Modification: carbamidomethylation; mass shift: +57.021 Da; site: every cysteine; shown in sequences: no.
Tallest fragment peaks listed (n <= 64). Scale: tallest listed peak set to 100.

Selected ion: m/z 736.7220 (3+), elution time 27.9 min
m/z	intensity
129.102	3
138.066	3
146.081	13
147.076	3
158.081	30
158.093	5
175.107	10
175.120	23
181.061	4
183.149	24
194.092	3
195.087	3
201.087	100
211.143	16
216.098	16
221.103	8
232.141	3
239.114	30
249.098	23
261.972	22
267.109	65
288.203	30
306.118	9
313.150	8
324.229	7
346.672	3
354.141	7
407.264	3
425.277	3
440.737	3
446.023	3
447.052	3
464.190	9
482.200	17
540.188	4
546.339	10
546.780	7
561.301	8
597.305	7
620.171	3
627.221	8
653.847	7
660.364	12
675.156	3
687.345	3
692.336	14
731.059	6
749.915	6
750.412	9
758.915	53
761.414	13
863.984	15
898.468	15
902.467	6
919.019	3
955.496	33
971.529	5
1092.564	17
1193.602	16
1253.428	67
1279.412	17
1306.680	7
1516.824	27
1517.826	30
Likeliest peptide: HESQPIPLLTHGHTVSGEIR
Certainty: 99%
Formula: C96H154N30O30
Calculated monoisotopic mass: 2207.1447 Da
Share of listed intensity explained: 64%
Bonds covered: 14 of 19
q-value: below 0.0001
Neutral mass: 2207.144 Da
Fragment assignments: [(175.120, "y1+"), (288.203, "y2+"), (561.301, "y5+"), (660.364, "y6+"), (761.414, "y7+"), (898.468, "y8+"), (955.496, "y9+"), (1092.564, "y10+"), (546.780, "y10++"), (1193.602, "y11+"), (597.305, "y11++"), (1306.680, "y12+"), (653.847, "y12++"), (1516.824, "y14+"), (758.915, "y14++"), (863.984, "y16++"), (971.529, "y18++"), (267.109, "b2+"), (354.141, "b3+"), (482.200, "b4+"), (692.336, "b6+"), (346.672, "b6++"), (902.467, "b8+"), (158.093, "y1-NH3+"), (440.737, "y8-H2O++"), (749.915, "y14-H2O++"), (249.098, "b2-H2O+"), (464.190, "b4-H2O+"), (239.114, "a2+"), (183.149, "int. PI-CO"), (195.087, "int. HG"), (211.143, "int. PI"), (216.098, "int. SQ"), (313.150, "int. SQP"), (324.229, "int. IPL"), (425.277, "int. PLLT"), (750.412, "y14-H2O++ isotope"), (1517.826, "y14+ isotope")]

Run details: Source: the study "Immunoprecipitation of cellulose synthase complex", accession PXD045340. The biological source of the sample is Arabidopsis thaliana. The sample: material: seedlings; genotype: expressing LTi6b-GFP; treatment: control bait LTi6b-GFP; time: 10 days old; extract: GFP-Trap immunoprecipitation, on-bead trypsin digest. Protease used: trypsin. Instrument and fragmentation method: Q Exactive, HCD.